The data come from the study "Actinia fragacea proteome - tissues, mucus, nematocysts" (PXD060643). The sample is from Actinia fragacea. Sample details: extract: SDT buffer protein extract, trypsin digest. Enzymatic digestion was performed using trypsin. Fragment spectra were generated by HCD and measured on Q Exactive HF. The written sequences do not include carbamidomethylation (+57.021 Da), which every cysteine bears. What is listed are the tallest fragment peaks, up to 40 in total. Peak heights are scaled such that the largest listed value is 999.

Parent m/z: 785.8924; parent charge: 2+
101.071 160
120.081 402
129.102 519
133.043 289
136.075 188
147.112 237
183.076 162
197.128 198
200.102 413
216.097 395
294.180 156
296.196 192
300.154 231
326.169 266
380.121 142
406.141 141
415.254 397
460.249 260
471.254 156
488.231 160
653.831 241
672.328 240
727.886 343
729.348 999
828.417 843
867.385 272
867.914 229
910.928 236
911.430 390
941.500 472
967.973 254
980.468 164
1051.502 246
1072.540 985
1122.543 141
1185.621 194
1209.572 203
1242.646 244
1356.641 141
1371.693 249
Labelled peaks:
y4: 460.249
y6 +PD: 672.328
y7 +G: 729.348
y8 +V: 828.417
y9 +I: 941.500
y9^2+: 471.254
y10 +M: 1072.540
y11 +I: 1185.621
y12 +G: 1242.646
y13 +E: 1371.693
b2 +AQ: 200.102
b2-17: 183.076
EGI internal: 300.154
Imm-Q: 101.071
Suggested sequence: AQEGIMIVGPDTSPR 99%
Mods: none
Theoretical neutral mass: 1569.7821 Da
Precursor mass error: -7.5 ppm
Bond coverage: 9 of 14
Termini: one end was not made by the enzyme
Order taken from the database: A1-Q2, P10-D11, T12-R15